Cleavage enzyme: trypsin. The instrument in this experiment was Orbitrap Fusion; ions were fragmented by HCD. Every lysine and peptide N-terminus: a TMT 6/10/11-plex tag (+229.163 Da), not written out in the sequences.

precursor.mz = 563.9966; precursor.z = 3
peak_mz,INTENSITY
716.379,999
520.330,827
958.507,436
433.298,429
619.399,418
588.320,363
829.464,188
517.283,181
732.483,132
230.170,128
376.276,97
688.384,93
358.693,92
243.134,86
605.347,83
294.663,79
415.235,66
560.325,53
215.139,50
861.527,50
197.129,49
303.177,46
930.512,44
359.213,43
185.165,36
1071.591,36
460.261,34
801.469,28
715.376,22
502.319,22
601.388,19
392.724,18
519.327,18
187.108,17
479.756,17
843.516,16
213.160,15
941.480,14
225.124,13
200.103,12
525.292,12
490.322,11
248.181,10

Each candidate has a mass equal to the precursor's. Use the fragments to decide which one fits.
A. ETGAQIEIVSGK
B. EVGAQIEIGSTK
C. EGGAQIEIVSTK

Chosen: A (ETGAQIEIVSGK). A count of matched b and y ions gives 14 for A, 2 for B and 2 for C.

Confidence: high
What each peak is:
mz,ion
185.165,int IV-28
187.108,int VS
200.103,int AQ
213.160,int IV
215.139,int IE-28
225.124,int IE-18
230.170,whole tag
243.134,int IE
359.213,b1
376.276,y1
433.298,y2
460.261,b2
502.319,y3-18
517.283,b3
520.330,y3
560.325,a4
588.320,b4
601.388,y4-18
619.399,y4
688.384,a5
716.379,b5
732.483,y5
801.469,a6
829.464,b6
843.516,y6-18
861.527,y6
930.512,a7
941.480,b7-17
958.507,b7
1071.591,b8